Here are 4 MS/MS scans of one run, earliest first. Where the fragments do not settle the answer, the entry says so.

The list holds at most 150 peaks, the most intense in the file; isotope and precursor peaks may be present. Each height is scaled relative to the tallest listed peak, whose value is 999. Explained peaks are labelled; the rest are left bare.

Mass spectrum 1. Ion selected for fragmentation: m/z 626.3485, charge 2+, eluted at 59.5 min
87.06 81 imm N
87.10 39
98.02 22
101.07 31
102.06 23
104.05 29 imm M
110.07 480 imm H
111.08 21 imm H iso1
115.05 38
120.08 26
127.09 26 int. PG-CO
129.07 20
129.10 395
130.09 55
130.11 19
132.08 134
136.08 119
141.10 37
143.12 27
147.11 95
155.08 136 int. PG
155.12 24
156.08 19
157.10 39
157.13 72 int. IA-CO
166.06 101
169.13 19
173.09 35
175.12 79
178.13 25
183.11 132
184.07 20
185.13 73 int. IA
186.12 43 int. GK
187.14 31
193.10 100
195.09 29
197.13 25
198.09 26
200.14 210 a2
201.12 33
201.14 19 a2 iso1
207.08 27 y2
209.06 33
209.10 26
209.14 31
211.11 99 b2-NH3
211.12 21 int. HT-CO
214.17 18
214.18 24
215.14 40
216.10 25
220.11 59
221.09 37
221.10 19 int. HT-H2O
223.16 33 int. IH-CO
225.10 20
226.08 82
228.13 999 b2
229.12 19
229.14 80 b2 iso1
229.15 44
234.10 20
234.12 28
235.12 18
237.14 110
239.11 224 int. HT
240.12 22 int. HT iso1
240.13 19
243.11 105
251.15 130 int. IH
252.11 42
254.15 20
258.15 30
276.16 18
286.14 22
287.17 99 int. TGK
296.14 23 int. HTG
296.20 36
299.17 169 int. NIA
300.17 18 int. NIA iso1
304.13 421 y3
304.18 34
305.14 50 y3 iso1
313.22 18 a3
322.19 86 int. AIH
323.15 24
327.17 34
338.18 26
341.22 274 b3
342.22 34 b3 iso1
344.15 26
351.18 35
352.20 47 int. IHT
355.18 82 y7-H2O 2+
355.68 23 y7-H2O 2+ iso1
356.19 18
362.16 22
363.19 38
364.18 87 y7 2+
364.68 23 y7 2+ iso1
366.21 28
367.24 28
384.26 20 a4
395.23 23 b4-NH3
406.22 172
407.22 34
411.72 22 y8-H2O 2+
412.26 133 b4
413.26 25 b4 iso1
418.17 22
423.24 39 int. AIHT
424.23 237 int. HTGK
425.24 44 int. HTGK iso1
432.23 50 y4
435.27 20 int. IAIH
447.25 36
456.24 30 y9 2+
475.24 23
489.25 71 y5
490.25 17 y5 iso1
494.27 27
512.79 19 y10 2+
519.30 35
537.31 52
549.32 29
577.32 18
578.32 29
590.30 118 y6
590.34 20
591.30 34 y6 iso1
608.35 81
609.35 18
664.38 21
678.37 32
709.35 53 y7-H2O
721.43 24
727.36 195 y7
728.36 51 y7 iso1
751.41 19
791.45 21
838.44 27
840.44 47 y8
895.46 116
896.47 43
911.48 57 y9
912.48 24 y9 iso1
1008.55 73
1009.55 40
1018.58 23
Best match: INIAIHTGKPGM (confidence 0.99)
Modified residues: none
Backbone bonds with an ion: 9 of 11
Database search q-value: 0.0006
Peptide ends: one end was not made by the enzyme
Order taken from the database: I1-N2, G11-M12

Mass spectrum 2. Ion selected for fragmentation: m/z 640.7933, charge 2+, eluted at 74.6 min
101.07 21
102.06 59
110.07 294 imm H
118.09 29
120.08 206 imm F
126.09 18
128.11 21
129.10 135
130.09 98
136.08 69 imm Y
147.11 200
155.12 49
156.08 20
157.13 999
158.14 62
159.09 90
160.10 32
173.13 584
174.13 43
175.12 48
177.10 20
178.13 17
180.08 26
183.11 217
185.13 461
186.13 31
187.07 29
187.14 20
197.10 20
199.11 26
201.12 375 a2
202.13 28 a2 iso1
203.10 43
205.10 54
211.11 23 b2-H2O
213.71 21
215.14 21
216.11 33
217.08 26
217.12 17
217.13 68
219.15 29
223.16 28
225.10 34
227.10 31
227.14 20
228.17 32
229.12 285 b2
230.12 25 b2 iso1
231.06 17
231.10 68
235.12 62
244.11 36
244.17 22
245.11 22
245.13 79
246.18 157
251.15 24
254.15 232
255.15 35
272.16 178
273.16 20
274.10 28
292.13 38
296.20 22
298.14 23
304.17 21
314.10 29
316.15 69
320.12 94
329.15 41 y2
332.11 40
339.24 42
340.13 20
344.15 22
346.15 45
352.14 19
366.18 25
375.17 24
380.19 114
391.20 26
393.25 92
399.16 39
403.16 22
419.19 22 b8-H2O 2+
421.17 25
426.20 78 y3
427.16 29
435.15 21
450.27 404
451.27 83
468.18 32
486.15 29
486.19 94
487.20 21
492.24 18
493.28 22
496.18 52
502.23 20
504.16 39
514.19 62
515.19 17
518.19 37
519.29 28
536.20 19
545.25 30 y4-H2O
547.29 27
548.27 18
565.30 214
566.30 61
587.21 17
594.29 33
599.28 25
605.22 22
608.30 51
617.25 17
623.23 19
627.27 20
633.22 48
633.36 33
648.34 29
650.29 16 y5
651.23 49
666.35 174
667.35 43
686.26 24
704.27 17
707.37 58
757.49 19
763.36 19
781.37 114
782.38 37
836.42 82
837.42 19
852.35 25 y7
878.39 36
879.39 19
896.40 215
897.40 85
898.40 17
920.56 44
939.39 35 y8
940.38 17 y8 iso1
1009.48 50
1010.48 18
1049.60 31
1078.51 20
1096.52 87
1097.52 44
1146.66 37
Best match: LDISSDSHPFY (confidence 0.40); or something else (confidence 0.60)

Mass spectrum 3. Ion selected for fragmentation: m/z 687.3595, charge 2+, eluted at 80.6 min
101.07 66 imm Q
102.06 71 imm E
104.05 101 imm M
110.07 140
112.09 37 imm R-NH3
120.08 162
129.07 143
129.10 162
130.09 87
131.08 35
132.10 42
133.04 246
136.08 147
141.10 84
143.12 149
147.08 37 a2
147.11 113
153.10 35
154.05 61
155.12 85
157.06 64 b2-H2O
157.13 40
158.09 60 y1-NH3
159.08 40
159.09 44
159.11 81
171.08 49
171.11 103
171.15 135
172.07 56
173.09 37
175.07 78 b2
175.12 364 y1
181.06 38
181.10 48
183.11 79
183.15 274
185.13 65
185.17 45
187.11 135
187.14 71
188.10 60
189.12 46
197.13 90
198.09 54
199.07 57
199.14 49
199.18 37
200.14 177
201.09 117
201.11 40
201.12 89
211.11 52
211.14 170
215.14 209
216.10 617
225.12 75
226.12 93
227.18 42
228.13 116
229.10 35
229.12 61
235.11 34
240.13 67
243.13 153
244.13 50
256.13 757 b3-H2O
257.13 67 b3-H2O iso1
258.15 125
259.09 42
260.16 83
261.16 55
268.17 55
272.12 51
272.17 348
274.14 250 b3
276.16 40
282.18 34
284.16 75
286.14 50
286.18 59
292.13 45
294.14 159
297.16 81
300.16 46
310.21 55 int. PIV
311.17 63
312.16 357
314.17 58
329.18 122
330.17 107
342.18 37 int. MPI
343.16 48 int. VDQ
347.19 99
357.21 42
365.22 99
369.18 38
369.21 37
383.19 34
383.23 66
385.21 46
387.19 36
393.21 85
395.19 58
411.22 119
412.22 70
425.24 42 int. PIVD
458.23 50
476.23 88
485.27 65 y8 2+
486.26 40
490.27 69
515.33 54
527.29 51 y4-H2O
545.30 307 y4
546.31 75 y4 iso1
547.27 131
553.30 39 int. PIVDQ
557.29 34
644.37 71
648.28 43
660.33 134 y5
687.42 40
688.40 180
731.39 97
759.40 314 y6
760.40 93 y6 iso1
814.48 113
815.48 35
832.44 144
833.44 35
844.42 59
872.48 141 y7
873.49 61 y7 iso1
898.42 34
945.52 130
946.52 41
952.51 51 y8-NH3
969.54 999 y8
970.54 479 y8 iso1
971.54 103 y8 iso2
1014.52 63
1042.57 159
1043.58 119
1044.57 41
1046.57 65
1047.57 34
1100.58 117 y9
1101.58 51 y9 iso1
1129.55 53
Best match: SSVMPIVDQIER (confidence 0.99)
Modified residues: none
Backbone bonds with an ion: 8 of 11
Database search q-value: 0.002
Peptide ends: one end was not made by the enzyme
Order taken from the database: Q9-E11

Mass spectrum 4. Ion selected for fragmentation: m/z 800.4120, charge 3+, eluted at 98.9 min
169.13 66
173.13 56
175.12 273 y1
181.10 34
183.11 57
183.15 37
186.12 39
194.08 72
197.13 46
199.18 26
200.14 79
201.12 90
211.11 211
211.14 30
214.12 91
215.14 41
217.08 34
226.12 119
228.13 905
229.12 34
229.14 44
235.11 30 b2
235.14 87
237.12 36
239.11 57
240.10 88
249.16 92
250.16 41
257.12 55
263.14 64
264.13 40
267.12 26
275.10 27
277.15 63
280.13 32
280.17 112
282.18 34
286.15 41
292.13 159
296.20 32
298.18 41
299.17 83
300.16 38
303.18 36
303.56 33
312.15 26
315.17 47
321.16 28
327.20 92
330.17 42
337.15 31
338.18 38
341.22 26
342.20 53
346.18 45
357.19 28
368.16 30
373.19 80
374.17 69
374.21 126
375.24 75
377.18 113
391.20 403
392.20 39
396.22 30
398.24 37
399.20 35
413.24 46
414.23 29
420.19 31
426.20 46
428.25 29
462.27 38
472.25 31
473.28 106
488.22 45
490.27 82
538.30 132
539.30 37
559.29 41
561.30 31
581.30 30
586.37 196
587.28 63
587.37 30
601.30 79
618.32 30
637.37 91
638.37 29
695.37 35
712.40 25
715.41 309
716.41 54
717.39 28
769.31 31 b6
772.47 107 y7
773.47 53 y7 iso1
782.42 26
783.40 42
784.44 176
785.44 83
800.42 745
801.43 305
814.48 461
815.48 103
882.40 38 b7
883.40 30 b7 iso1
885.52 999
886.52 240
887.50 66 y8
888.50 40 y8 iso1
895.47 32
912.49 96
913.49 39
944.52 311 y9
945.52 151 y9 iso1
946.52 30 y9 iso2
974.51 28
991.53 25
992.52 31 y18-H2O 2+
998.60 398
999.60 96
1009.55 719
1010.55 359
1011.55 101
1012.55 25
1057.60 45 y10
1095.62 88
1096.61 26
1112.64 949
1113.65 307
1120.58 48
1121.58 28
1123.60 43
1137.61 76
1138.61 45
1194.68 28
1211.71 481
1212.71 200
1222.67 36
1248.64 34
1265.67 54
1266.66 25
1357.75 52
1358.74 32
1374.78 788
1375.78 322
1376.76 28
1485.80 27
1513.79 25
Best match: YAYQNEIPVTYLGN(deam)GSNIIIR (confidence 0.50); or something else (confidence 0.50)

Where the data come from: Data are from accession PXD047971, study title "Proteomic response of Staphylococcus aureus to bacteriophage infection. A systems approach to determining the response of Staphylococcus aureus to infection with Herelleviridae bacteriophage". Source species: Staphylococcus aureus. Proteolysis: trypsin. The data come from Q Exactive HF.